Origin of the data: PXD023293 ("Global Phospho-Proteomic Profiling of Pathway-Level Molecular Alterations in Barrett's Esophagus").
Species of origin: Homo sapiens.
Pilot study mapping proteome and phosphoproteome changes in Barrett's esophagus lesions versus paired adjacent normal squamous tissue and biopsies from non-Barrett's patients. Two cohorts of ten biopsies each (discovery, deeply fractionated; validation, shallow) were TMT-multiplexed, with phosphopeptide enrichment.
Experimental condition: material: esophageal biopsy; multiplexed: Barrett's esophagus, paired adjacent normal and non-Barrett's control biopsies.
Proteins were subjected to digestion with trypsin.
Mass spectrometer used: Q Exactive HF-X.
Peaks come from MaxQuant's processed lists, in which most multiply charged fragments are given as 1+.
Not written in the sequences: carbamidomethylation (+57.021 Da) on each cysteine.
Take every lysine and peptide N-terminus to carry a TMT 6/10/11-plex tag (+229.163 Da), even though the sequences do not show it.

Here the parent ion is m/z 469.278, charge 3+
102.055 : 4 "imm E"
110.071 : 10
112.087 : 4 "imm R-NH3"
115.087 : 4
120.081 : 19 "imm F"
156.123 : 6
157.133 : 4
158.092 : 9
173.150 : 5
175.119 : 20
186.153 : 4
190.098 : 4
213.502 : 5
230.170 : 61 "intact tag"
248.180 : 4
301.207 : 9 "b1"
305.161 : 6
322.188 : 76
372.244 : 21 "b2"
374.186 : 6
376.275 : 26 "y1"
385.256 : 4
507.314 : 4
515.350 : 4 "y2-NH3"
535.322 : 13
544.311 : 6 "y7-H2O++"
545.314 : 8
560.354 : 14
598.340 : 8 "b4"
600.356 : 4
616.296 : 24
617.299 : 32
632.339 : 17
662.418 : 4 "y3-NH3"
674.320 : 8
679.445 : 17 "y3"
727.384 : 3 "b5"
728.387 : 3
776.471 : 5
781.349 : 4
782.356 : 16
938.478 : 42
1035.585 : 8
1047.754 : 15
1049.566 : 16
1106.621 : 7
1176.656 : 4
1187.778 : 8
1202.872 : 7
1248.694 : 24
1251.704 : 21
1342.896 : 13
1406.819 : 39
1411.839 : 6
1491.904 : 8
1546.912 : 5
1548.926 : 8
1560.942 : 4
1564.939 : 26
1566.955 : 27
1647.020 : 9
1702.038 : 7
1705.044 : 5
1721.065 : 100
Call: AAPEEFRK
Match confidence: 90%
Modified residues: only the fixed ones; Formula: C58[13C]8H106N14[15N]2O17; Theoretical neutral mass: 1404.8131 Da; Intensity explained: 20%; Backbone bonds with an ion: 5 of 7; Protein match: Immunoglobulin-binding protein 1 (IGBP1, P78318); Residues: 288-295; Neutral mass: 1404.812 Da; Residues whose order the peaks leave open: P3-E4, F6-R7